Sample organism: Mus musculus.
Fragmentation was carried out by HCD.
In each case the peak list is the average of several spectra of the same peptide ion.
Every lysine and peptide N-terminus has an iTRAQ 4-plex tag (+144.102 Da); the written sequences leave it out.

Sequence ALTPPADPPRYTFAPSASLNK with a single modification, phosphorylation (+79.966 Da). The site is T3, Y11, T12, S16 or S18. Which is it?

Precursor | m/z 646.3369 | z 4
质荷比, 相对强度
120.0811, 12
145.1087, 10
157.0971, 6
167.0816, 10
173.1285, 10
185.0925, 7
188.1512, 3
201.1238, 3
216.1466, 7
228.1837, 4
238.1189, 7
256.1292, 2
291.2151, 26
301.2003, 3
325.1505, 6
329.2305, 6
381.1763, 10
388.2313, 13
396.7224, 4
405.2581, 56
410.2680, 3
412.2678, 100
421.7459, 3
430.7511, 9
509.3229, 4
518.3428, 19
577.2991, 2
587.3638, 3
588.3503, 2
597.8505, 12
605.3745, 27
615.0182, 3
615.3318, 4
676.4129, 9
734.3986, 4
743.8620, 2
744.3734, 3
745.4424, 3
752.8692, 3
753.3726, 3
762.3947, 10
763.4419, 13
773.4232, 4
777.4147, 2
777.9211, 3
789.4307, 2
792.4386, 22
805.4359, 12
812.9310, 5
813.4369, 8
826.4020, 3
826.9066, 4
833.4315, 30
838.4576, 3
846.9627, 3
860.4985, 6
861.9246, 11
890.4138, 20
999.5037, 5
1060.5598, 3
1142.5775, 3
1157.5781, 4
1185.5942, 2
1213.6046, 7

Assigned site T3: ALT(+79.97)PPADPPRYTFAPSASLNK. T3, not Y11, is consistent with y14 2+ at 846.9627 and b7 at 890.4138. ion(s): y14 2+ at 846.9627 and b7 at 890.4138 | fits: T3 | does not fit: T12. Take y7 2+ at 430.7511, y6 at 763.4419 and b7 at 890.4138: this evidence fits T3 and not S16.

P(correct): 99%
Annotated peaks: 291.2151 y1, 405.2581 y2, 518.3428 y3, 605.3745 y4, 676.4129 y5, 763.4419 y6, 860.4985 y7, 430.7511 y7 2+, 846.9627 y14 2+, 216.1466 b1, 329.2305 b2, 890.4138 b7, 752.8692 b12 2+, 826.4020 b13 2+, 861.9246 b14 2+, 388.2313 y2-NH3, 587.3638 y4-H2O, 588.3503 y4-NH3, 421.7459 y7-H2O 2+, 789.4307 y13-H2O 2+, 838.4576 y14-NH3 2+, 412.2678 b3-H3PO4, 509.3229 b4-H3PO4, 792.4386 b7-H3PO4, 743.8620 b12-H2O 2+, 777.4147 b13-H3PO4 2+, 812.9310 b14-H3PO4 2+, 188.1512 a1, 157.0971 int(PS-CO), 167.0816 int(PS-H2O), 173.1285 int(SL-CO), 185.0925 int(PS), 201.1238 int(SL), 238.1189 int(APS-H2O), 256.1292 int(APS), 381.1763 int(PPAD), 615.3318 int(PPRYT), 762.3947 int(PPRYTF), 120.0811 imm F, 145.1087 whole tag, 744.3734 b12-H2O 2+ 13C, 753.3726 b12 2+ 13C, 777.9211 b13-H3PO4 2+ 13C, 813.4369 b14-H3PO4 2+ 13C, 826.9066 b13 2+ 13C